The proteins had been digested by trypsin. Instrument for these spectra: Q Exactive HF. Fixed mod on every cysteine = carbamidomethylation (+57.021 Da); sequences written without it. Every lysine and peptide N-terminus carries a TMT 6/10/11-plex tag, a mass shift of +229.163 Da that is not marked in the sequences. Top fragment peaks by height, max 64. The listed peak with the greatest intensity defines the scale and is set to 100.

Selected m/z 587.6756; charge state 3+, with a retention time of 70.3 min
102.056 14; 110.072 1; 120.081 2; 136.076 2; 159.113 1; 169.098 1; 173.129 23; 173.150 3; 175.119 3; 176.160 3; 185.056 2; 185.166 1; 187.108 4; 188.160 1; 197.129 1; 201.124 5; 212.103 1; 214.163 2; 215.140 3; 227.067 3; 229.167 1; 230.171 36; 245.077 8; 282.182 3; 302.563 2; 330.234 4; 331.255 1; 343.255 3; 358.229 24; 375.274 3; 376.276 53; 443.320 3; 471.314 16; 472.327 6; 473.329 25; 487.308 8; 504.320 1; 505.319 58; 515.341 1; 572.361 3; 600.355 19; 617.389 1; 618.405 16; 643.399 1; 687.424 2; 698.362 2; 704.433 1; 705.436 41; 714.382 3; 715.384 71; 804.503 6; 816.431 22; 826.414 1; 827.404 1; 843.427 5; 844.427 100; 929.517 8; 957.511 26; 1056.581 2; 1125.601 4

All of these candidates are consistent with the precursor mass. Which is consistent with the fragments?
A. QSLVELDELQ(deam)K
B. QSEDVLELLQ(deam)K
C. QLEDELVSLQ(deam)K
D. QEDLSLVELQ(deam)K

C, namely QLEDELVSLQ(deam)K.

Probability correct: 99%
Peaks accounted for: imm E = 102.06, int VS-28 = 159.11, int VS-18 = 169.10, int SL-28 = 173.13, int VS = 187.11, int SL = 201.12, int ED-18 = 227.07, intact tag = 230.17, int ED = 245.08, a1 = 330.23, b1 = 358.23, y1 = 376.28, a2 = 443.32, b2 = 471.31, y2-18 = 487.31, y2 = 505.32, a3 = 572.36, b3 = 600.36, y3 = 618.41, y4-18 = 687.42, b4-17 = 698.36, y4 = 705.44, b4 = 715.38, y5 = 804.50, a5 = 816.43, b5-18 = 826.41, b5-17 = 827.40, b5 = 844.43, a6 = 929.52, b6 = 957.51, b7 = 1056.58, b8-18 = 1125.60